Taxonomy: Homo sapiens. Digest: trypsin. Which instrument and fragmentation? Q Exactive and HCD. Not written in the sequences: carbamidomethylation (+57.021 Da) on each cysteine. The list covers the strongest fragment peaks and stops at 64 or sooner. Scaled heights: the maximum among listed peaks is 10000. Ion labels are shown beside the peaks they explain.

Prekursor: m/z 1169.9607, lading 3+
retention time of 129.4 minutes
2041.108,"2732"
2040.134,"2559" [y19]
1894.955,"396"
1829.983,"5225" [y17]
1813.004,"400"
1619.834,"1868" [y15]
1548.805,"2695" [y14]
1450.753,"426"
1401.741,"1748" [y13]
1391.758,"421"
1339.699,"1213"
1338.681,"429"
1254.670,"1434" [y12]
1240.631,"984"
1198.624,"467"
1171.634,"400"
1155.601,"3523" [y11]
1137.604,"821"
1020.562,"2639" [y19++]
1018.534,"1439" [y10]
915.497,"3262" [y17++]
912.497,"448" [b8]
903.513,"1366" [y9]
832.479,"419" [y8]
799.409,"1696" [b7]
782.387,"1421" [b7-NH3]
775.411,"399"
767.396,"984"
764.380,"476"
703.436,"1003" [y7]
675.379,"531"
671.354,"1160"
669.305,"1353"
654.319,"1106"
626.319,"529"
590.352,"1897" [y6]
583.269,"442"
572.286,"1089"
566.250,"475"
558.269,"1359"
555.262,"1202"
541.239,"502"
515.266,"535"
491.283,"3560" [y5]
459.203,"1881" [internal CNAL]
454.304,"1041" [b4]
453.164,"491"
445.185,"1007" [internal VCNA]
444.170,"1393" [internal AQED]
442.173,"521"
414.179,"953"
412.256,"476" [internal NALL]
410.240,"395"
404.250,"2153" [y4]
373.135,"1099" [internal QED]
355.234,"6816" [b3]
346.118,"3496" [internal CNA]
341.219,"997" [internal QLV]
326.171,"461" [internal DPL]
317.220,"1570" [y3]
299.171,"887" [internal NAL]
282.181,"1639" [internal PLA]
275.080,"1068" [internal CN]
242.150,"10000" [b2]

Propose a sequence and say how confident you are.
LQLVCNALLAQEDPLPLAFFVHDAEIVSSLGK [99%]

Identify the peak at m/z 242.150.
The ion at m/z 242.150 is b2, corresponding to the first 2 residues (LQ), charge 1+.

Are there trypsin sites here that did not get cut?
No, none.

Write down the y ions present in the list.
y3, y4, y5, y6, y7, y8, y9, y10, y11, y12, y13, y14, y15, y17 and y19.

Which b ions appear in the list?
b2, b3, b4, b7 and b8.